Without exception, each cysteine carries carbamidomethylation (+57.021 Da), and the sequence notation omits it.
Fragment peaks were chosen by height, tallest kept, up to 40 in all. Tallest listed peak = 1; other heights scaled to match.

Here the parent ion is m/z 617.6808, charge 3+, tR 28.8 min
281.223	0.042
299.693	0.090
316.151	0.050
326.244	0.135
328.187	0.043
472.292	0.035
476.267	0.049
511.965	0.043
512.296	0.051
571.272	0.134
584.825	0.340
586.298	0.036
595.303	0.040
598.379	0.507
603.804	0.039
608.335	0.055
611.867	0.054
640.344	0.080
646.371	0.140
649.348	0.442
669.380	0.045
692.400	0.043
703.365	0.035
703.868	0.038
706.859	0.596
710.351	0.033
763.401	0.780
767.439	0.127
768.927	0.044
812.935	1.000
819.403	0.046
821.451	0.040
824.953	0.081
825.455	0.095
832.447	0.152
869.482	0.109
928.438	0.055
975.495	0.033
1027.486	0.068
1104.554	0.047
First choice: LLVLDEPTSGLDPLGRR
Certainty: 90%
Runners-up: none found
Molecular formula: C81H139N23O26
Theoretical neutral mass: 1850.0262 Da
Precursor error: -3.0 ppm
Matched intensity: 73%
Order taken from the database: P7-D12, P13-R17
Interpreted peaks: 598.379 y5; 299.693 y5++; 584.825 y11++; 649.348 y12++; 706.859 y13++; 763.401 y14++; 812.935 y15++; 869.482 y16++; 326.244 b3; 640.344 y12-H2O++; 328.187 internal VLD; 571.272 internal PTSGLD

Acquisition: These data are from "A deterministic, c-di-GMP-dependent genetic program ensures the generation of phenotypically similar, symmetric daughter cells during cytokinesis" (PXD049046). Species sampled: Myxococcus xanthus. Recorded for this sample: material: cells; treatment: biotin 100 µM and cephalexin 35 µg/ml; time: 4 h; medium: 1% CTT liquid medium; extract: streptavidin enrichment of biotinylated proteins, on-bead tryptic digest. Proteins were subjected to digestion with trypsin. Run on Orbitrap Exploris 480, fragmented with HCD.